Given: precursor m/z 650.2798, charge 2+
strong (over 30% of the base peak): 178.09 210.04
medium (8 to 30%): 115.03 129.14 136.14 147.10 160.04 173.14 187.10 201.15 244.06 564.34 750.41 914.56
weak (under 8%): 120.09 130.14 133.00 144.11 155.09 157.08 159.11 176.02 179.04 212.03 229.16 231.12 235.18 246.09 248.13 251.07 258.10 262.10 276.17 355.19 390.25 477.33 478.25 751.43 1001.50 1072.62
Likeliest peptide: AENATEC(+57.02)FETK [90%]
Molecular formula: C53H82N14O22S
Mass error: +0.1 ppm
Backbone bonds with an ion: 4 of 10
Interpreted peaks:
- y1, 147.10
- y2, 248.13
- y7, 914.56
- b2, 201.15
- y1-18, 129.14
- y2-17, 231.12
- a2, 173.14
- imm F, 120.09

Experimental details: The proteins underwent trypsin digestion. For these spectra the fragmentation method was HCD. Fragment m/z values are accurate only to about 0.5.